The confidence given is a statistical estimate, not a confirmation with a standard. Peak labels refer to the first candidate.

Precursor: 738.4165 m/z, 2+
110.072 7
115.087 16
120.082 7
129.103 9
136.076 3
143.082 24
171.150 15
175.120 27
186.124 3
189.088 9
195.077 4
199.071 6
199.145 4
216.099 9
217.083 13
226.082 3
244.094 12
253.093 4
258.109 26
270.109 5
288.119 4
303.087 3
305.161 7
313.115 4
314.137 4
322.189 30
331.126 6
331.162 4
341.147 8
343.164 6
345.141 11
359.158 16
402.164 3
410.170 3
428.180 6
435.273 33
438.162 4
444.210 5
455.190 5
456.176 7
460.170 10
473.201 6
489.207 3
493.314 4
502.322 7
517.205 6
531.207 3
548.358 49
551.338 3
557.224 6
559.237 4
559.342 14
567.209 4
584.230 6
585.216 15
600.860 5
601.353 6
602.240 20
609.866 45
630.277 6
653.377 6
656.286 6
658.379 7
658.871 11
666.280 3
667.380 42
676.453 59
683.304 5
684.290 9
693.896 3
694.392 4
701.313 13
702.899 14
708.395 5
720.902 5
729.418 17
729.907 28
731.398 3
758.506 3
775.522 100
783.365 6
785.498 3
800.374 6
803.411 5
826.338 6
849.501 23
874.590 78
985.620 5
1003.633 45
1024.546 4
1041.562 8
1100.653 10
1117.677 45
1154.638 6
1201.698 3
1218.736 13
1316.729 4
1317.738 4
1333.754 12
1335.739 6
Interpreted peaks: 115.087 a2 | 120.082 F immonium | 143.082 b2 | 171.150 int(VV-CO) | 175.120 y1 | 189.088 int(DT-CO) | 199.071 int(DT-H2O) | 199.145 int(VV) | 216.099 int(TN) | 217.083 int(DT) | 226.082 int(NE-H2O) | 244.094 int(NE) | 258.109 b3 | 270.109 int(ADT-H2O) | 288.119 int(ADT) | 305.161 y2-NH3 | 313.115 int(DTN-H2O) | 322.189 y2 | 331.126 int(DTN) | 331.162 a4 | 341.147 b4-H2O | 343.164 int(NEV) | 345.141 int(TNE) | 359.158 b4 | 402.164 int(ADTN) | 435.273 y3 | 444.210 int(TNEV) | 455.190 b5-H2O | 456.176 b5-NH3 | 460.170 int(DTNE) | 473.201 b5 | 493.314 y8-H2O++ | 502.322 y8++ | 548.358 y4 | 559.342 y9++ | 584.230 b6-H2O | 585.216 b6-NH3 | 600.860 y10-H2O++ | 601.353 y10-NH3++ | 602.240 b6 | 609.866 y10++ | 658.379 y11-H2O++ | 658.871 y11-NH3++ | 667.380 y11++ | 676.453 y5 | 683.304 b7-H2O | 684.290 b7-NH3 | 693.896 y12-H2O++ | 694.392 y12-NH3++ | 701.313 b7 | 702.899 y12++ | 729.418 parent-H2O++ | 729.907 parent-NH3++ | 775.522 y6 | 800.374 b8 | 874.590 y7 | 985.620 y8-H2O | 1003.633 y8 | 1041.562 b10 | 1100.653 y9-NH3 | 1117.677 y9 | 1154.638 b11 | 1201.698 y10-NH3 | 1218.736 y10 | 1316.729 y11-NH3 | 1317.738 y11-NH3 13C | 1333.754 y11
Likeliest peptide: AADTNEVVKLIFR
Chance of being right: 99%
Alternatives: none found
Mods: none
Calculated mass: 1474.8144 Da
Intensity explained: 86%
Bond coverage: 12 of 12
Order not fixed by the main ion series: none

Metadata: Organism of origin: Homo sapiens. The protease here was trypsin. Peptide fragmentation: HCD.